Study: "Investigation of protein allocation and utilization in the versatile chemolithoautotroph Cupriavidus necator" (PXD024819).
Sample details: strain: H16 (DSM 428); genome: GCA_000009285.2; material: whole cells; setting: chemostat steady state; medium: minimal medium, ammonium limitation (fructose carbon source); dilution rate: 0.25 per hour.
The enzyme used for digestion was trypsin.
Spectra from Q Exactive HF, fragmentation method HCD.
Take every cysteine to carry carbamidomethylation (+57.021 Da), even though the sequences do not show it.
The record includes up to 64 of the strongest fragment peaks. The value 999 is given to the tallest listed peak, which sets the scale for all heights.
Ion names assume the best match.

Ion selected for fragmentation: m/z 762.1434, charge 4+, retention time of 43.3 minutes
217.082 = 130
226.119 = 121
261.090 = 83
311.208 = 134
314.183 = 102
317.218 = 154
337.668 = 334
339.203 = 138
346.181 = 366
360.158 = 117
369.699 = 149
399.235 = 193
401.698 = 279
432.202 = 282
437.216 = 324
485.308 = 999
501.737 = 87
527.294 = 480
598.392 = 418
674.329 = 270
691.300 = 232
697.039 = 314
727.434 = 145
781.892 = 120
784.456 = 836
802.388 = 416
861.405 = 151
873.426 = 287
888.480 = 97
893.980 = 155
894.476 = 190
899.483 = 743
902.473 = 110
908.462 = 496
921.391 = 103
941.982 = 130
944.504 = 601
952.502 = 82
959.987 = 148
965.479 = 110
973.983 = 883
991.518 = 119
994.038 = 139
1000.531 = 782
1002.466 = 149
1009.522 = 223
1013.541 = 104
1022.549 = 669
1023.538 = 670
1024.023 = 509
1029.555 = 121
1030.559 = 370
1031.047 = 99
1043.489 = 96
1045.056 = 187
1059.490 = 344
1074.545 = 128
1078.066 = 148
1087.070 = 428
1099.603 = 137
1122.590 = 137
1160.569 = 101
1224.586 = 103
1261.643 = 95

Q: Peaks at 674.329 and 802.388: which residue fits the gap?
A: The two peaks differ by 128.059; this matches glutamine (Q), residue mass 128.059.

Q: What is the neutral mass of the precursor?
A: Neutral mass = 4 × (m/z − 1.00728) = 3044.544 Da.

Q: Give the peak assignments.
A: 217.082 is int. TD, 226.119 is int. PAG, 317.218 is y(3), 337.668 is b(5)++, 339.203 is int. LPAG, 399.235 is b(3), 401.698 is b(6)++, 437.216 is b(7)++, 485.308 is y(5), 501.737 is b(8)++, 527.294 is b(4), 598.392 is y(6), 674.329 is b(5), 727.434 is y(7), 781.892 is b(13)++, 784.456 is y(8), 802.388 is b(6), 873.426 is b(7), 893.980 is y(17)++, 894.476 is y(17)++ M+1, 899.483 is y(9), 908.462 is b(16)++, 944.504 is y(18)++, 973.983 is b(17)++, 994.038 is y(19)++, 1000.531 is y(10), 1002.466 is b(8), 1013.541 is y(20)-H2O++, 1022.549 is y(20)++, 1059.490 is b(9), 1078.066 is y(21)-H2O++, 1087.070 is y(21)++, 1099.603 is y(11), 1122.590 is y(22)++, 1224.586 is b(22)++

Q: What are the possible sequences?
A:
1. RIEQM[Oxidation]QAEGVTFRPGVMVTDGELPAGIK | 99%
Probable second peptide in the scan: DHM[Oxidation]QFFVEESCGICVPCR (3+), giving 432.202 is y(3), 691.300 is y(5), 861.405 is y(7), 921.391 is b(7)